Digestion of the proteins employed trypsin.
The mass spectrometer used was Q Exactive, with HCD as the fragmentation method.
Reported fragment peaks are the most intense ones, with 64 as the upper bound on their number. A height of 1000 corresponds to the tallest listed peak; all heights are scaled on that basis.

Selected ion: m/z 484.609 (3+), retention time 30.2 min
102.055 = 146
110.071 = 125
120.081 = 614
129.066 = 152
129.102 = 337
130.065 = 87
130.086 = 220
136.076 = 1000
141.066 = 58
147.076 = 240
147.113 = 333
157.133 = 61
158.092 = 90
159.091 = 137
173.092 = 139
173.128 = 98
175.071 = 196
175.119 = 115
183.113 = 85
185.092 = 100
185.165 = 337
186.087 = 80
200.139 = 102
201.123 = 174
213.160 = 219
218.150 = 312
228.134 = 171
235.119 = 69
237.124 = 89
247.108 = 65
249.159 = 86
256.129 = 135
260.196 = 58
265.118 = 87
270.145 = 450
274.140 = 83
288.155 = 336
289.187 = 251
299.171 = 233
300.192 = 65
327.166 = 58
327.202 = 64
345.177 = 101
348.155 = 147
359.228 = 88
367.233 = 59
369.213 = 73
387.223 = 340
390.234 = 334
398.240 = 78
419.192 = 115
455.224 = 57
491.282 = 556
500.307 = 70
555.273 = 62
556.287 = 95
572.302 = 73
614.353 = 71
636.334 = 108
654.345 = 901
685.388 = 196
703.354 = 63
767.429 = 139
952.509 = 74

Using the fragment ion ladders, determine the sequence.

The precursor sits at m/z 484.609 with charge 3+, so the neutral mass is 1450.805 Da.

y ions, from the C-terminus, starting at water plus a proton (19.018):
y1 147.113: +128.095 = K
y2 218.150: +71.037 = A
y3 289.187: +71.037 = A
y4 390.234: +101.047 = T
y5 491.282: +101.048 = T
y6 654.345: +163.063 = Y
y7 767.429: +113.084 = L/I
y9 952.509: +185.080 = tentatively A + N, or G + Q, order unknown
From the final y ion to the full peptide (MH+): 499.30 = a gap, left open

The b ladder begins at 1.007 (a proton) and is read from the N-terminus:
b2 175.071: +174.064 = a gap consistent with S + S
b3 288.155: +113.084 = L/I
b4 387.223: +99.068 = V
b5 500.307: +113.084 = L/I
b6 614.353: +114.046 = N
b7 685.388: +71.035 = A

That gives (174.064 Da)LVLNALYTTAAK; these steps do not settle the rest. L = Leu or Ile.

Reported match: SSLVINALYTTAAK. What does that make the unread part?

- SS: calculated 174.064, observed 174.064
The whole peptide comes to 1450.803 Da, against 1450.805 measured.

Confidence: very high
Identified fragments: 147.113 [y1+], 218.150 [y2+], 289.187 [y3+], 390.234 [y4+], 491.282 [y5+], 654.345 [y6+], 767.429 [y7+], 952.509 [y9+], 175.071 [b2+], 288.155 [b3+], 387.223 [b4+], 500.307 [b5+], 614.353 [b6+], 685.388 [b7+], 129.102 [y1-H2O+], 130.086 [y1-NH3+], 200.139 [y2-H2O+], 201.123 [y2-NH3+], 636.334 [y6-H2O+], 270.145 [b3-H2O+], 369.213 [b4-H2O+], 147.076 [a2+], 359.228 [a4+], 158.092 [NA-CO internal], 173.092 [TA internal], 185.165 [LV-CO internal], 186.087 [NA internal], 213.160 [LV internal], 228.134 [IN internal], 237.124 [YT-CO internal], 247.108 [YT-H2O internal], 256.129 [TTA-H2O internal], 265.118 [YT internal], 274.140 [TTA internal], 299.171 [INA internal], 300.192 [SLV internal], 327.202 [VIN internal], 345.177 [TTAA internal], 398.240 [VINA internal], 136.076 [Y immonium]